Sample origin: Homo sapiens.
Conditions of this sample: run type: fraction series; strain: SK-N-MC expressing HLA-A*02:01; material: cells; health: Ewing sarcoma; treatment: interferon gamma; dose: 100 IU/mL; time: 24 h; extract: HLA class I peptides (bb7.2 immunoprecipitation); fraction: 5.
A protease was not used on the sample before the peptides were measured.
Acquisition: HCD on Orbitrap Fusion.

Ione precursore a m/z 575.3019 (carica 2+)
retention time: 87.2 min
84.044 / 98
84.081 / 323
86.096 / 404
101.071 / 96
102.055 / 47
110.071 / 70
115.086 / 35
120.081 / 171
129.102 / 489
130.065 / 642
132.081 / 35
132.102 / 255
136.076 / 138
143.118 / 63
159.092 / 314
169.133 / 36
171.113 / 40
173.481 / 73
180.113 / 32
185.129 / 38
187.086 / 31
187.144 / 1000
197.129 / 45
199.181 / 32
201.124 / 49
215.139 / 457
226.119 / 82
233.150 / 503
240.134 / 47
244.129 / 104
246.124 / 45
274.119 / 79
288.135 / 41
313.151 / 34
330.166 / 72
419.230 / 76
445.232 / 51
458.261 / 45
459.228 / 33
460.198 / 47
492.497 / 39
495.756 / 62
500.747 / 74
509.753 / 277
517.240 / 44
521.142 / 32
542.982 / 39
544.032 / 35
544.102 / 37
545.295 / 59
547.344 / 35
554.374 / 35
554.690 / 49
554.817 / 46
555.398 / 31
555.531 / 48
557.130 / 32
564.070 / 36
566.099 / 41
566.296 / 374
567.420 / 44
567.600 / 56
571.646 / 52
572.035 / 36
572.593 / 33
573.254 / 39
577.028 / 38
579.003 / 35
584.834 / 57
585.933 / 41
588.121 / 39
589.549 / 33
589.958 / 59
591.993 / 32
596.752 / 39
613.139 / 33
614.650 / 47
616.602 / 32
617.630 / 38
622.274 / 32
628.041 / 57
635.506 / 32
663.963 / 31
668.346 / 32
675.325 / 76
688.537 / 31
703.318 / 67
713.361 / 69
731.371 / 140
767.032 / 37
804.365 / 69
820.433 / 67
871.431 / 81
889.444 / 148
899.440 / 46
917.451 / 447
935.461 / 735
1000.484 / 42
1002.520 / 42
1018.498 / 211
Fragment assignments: 84.08: immonium K-NH3 | 86.10: immonium L/I | 132.10: y(1) | 159.09: immonium W | 187.14: a(2) | 197.13: b(2)-H2O | 215.14: b(2) | 233.15: y(2) | 244.13: int. DK | 246.12: int. SW-CO | 274.12: int. SW | 288.14: int. WT | 330.17: b(3) | 419.23: y(3) | 458.26: b(4) | 459.23: b(7)^2+ | 460.20: int. SWW | 500.75: b(8)-H2O^2+ | 509.75: b(8)^2+ | 517.24: int. DKSW | 545.30: b(5) | 566.30: parent-H2O^2+ | 713.36: b(6)-H2O | 731.37: b(6) | 820.43: y(6) | 899.44: b(7)-H2O | 917.45: b(7) | 935.46: y(7) | 1000.48: b(8)-H2O | 1018.50: b(8)
Proposed sequence: TLDKSWWTL, 99%
Formula: C55H80N12O15
Theoretical neutral mass: 1148.5866 Da
Bonds covered: 7 of 8
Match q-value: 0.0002
Species: Homo sapiens